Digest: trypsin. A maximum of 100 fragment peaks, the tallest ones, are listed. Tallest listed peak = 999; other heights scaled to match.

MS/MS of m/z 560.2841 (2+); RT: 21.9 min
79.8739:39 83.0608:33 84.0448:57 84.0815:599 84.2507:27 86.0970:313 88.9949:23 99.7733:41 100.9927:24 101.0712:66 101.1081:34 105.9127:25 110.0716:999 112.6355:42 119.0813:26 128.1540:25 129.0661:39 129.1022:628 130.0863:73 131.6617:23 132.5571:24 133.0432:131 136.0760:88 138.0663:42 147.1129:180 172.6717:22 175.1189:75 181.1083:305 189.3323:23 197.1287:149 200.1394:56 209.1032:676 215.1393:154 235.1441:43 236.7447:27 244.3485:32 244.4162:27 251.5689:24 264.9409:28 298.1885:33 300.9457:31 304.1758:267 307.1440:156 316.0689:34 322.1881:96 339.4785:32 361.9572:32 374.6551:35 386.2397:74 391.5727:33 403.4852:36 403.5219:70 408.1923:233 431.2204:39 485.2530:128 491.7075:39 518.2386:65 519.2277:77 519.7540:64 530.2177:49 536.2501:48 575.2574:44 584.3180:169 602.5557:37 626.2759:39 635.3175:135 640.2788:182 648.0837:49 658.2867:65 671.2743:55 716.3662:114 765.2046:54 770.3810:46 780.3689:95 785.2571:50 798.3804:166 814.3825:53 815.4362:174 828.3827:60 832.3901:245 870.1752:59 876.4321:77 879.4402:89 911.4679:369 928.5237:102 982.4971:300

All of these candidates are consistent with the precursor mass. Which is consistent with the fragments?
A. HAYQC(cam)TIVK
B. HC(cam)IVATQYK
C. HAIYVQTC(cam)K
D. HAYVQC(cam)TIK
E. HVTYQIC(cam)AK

Option C.

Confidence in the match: firm
Peak assignments: 84.0448 (imm. Q-NH3) | 84.0815 (imm. K-NH3) | 86.0970 (imm. L/I) | 101.0712 (imm. Q) | 101.1081 (imm. K) | 110.0716 (imm. H) | 129.1022 (y1-H2O) | 130.0863 (y1-NH3) | 133.0432 (imm. C(cam)) | 136.0760 (imm. Y) | 147.1129 (y1) | 181.1083 (a2) | 209.1032 (b2) | 304.1758 (b3-H2O) | 307.1440 (y2) | 322.1881 (b3) | 408.1923 (y3) | 485.2530 (b4) | 518.2386 (y4-H2O) | 519.2277 (y4-NH3) | 536.2501 (y4) | 584.3180 (b5) | 635.3175 (y5) | 780.3689 (y6-H2O) | 798.3804 (y6) | 911.4679 (y7) | 982.4971 (y8)